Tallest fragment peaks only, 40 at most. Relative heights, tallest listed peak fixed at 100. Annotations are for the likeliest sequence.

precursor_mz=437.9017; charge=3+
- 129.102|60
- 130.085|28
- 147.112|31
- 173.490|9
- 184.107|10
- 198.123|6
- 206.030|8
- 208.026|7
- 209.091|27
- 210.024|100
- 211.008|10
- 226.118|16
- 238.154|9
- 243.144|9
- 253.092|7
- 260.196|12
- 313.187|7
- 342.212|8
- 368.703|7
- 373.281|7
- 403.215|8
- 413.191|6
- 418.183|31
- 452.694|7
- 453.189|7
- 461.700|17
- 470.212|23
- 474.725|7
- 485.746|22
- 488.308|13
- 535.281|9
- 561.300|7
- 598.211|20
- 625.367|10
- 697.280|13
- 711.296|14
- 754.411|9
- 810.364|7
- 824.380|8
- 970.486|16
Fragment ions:
mz,ion
147.11,y1 +K
260.20,y2 +L
373.28,y3 +I
488.31,y4 +D
625.37,y5 +H
313.19,y5^2+
754.41,y6 +E
970.49,y8 +SE
485.75,y8^2+
535.28,y9^2+ +V
243.14,b2 +NK
342.21,b3 +V
824.38,b7
470.21,b8^2+ +D
129.10,y1-H2O
130.09,y1-NH3
368.70,y6-H2O^2+
226.12,b2-NH3
461.70,b8-NH3^2+
Best match: NKVSEEHDILK, near certain, 99%
Mass error: +0.2 ppm | Matched intensity: 49% | Backbone bonds with an ion: 8 of 10 | Source protein: Hematopoietic lineage cell-specific protein (Hcls1, P49710) | Protein's organism: Mus musculus | Order not shown by the fragments: N1-K2, S4-E5

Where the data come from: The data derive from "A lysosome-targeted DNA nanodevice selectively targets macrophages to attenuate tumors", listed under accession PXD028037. The sample was taken from Mus musculus. The study asks why tumor-associated macrophages cross-present antigens poorly, linking this to hyperactive lysosomal cysteine protease activity, and tests a lysosome-targeted DNA nanodevice (E64-DNA) that inhibits these proteases in mouse tumor models. Proteomics compared whole-cell lysates of M1 and M2 bone marrow-derived macrophages and sorted M1-like and M2-like tumor-associated macrophages. The digest was prepared with trypsin. Precursors were fragmented using HCD; instrument: Orbitrap Fusion Lumos.